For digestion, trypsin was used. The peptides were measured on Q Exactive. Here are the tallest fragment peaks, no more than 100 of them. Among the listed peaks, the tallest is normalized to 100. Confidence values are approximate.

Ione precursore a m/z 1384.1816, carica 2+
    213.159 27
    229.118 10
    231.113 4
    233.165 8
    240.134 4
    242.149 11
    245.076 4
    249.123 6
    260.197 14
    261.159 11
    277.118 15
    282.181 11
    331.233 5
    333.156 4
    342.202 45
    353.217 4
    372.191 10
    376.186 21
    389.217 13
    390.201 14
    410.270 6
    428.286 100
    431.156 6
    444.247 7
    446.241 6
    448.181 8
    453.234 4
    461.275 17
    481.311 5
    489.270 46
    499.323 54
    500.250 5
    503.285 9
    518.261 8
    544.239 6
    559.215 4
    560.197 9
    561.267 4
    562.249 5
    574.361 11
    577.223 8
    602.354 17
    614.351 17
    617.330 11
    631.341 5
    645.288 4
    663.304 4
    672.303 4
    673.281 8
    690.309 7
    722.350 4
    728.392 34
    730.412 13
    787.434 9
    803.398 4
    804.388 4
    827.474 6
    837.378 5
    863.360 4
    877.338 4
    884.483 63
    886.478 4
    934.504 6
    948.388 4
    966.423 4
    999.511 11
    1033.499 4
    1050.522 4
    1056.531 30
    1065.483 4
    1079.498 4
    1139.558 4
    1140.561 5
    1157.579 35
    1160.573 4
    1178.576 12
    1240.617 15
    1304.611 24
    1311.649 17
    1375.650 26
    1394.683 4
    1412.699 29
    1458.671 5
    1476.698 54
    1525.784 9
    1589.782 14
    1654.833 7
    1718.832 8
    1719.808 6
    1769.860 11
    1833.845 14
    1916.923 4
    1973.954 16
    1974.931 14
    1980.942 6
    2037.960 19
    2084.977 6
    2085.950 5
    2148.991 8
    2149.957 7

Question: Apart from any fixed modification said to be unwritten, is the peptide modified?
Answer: Yes: oxidation on M14.

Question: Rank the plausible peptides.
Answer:
1) IVEFLQGFDEITAM(ox)TGDGVNDAPALK (0.99)

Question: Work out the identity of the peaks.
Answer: y4 (428.286); y9 (884.483); y15 (1476.698); y5 (499.323); b4 (489.270); b3 (342.202); y12 (1157.579); y7 (728.392); y11 (1056.531); y15-CH4SO (1412.699); b2 (213.159); y14 (1375.650); y13 (1304.611); VEF internal (376.186); b5 (602.354); a4 (461.275); y6 (614.351); y14-CH4SO (1311.649); y20-CH4SO (1973.954); y13-CH4SO (1240.617); EF internal (277.118); y2 (260.197); EFL internal (390.201); y18 (1833.845); y16 (1589.782); FLQ internal (389.217); b6 (730.412); b10 (1178.576); a5 (574.361); PAL internal (282.181); FL internal (261.159); LQ internal (242.149); y10 (999.511); y18-CH4SO (1769.860); VE internal (229.118); EFL-H2O internal (372.191); b7 (787.434); y16-CH4SO (1525.784); EFLQ internal (518.261); y21-NH3 (2148.991); y17 (1718.832); QGFD internal (448.181); FL-CO internal (233.165); y17-CH4SO (1654.833); b8 (934.504); EF-CO internal (249.123); FLQG internal (446.241); y12-NH3 (1140.561); y3 (331.233); QGF internal (333.156); DE internal (245.076); y19-CH4SO (1916.923); y12-H2O (1139.558); APAL internal (353.217); APA internal (240.134)

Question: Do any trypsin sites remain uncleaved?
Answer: No site was missed.

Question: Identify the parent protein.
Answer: Calcium-transporting ATPase (atp2a2a, A0A8M2BEU8), residues 685 to 710 (shared; other genes: 1).